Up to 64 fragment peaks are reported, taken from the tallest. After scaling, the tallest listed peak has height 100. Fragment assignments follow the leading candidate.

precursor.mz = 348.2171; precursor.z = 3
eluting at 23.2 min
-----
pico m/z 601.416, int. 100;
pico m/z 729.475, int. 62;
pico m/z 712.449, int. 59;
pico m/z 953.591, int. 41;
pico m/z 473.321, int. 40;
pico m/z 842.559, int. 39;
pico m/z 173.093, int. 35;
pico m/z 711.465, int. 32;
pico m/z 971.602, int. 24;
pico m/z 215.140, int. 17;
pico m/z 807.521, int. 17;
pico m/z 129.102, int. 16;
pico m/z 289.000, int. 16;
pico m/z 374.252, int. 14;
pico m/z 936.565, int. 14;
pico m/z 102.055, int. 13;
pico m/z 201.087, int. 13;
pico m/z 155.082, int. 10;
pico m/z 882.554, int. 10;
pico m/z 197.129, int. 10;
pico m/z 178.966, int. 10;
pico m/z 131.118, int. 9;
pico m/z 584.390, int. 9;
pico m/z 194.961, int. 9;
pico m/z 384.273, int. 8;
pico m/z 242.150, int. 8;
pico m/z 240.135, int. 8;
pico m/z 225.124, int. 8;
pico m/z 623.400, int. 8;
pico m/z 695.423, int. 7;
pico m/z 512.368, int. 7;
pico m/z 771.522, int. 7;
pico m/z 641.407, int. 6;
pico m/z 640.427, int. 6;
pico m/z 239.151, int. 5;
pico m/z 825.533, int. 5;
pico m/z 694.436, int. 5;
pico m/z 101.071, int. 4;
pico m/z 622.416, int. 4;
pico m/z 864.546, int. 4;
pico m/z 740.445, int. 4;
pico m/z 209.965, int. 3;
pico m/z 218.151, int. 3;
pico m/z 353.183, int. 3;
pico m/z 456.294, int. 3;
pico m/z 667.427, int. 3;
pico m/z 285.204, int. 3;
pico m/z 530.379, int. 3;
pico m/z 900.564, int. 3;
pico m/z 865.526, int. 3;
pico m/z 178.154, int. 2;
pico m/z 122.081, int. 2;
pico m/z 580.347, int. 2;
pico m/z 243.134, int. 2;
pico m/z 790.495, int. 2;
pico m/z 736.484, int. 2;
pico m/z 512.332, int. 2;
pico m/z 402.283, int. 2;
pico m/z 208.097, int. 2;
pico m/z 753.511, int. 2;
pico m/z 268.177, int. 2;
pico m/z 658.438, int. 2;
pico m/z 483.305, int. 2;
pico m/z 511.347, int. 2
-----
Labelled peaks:
y2 218.151
y3 374.252
y4 473.321
y5 601.416
y6 729.475
y7 842.559
y8 971.602
b2 201.087
b8 953.591
y4-NH3 456.294
y5-NH3 584.390
y6-NH3 712.449
y7-NH3 825.533
b8-NH3 936.565
a2 173.093
int. EL-CO 215.140
int. EL-H2O 225.124
int. LQ 242.150
int. EL 243.134
int. RK 285.204
int. KVR 384.273
int. QKVR 512.332
int. KVRK 512.368
Imm-Q 101.071
Imm-E 102.055
Top candidate: AELQKVRKA - 0.99
Modifications: none
Formula: C45H83N15O13
Monoisotopic mass: 1041.6295 Da
Precursor error: -0.0 ppm
Backbone bonds with an ion: 8 of 8
Measured neutral mass: 1041.629 Da
Stretches of unproven order: none

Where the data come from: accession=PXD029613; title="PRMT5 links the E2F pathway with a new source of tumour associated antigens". Organism of origin: Homo sapiens. Recorded for this sample: strain: HCT116; material: colon cancer cells. Protease treatment was omitted before the peptides were measured. The instrument used was Orbitrap Fusion Lumos.